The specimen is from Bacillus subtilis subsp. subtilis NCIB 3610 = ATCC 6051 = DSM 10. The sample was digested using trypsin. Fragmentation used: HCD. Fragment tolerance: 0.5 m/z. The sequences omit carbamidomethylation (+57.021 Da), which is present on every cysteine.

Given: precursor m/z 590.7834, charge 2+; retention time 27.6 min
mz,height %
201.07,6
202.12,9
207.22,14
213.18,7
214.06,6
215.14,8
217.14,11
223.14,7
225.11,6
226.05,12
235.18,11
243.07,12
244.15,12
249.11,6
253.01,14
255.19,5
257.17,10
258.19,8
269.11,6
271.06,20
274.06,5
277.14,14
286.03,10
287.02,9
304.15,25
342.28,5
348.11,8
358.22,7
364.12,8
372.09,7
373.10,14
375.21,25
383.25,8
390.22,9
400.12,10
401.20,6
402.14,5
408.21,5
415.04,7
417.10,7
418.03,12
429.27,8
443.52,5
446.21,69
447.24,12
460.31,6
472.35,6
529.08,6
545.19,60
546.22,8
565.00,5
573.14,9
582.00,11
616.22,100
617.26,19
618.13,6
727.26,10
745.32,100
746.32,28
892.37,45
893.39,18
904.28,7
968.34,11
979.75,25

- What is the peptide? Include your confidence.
  1) GGSSFEAVAAER (99%)

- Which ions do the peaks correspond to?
  * 202.12 = b3
* 271.06 = b4-18
* 286.03 = y2-18
* 304.15 = y2
* 358.22 = y3-17
* 373.10 = y7^2
* 375.21 = y3
* 408.21 = a5
* 429.27 = y4-17
* 446.21 = y4
* 447.24 = y4 13C
* 545.19 = y5
* 546.22 = y5 13C
* 582.00 = precursor-18^2
* 616.22 = y6
* 617.26 = y6 13C
* 745.32 = y7
* 746.32 = y7 13C
* 892.37 = y8
* 893.39 = y8 13C

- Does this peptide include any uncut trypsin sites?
  No.

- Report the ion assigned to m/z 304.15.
  The m/z 304.15 peak is y2, meaning the last 2 residues (ER), charge 1+.

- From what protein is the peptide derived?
  Putative peptidyl-prolyl cis-trans isomerase YacD (yacD, P37566), residues 179 to 190.

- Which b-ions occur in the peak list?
  b3.